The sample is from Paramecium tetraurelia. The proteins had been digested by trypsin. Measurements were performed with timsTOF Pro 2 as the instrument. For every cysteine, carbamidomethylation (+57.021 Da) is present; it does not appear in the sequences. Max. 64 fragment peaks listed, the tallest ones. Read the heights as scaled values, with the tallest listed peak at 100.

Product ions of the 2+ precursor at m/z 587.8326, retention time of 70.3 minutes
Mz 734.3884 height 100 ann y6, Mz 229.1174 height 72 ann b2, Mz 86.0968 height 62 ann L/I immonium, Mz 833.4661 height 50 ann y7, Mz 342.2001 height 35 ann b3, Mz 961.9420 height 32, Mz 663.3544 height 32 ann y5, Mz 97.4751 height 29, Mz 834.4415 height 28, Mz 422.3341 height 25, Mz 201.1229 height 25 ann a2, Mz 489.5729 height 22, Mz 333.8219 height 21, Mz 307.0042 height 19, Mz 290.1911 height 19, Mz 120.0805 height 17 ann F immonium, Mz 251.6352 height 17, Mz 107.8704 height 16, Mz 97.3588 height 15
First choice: DILVAFNNLR [0.60]; alternatively DIIVAFNNLR [0.25]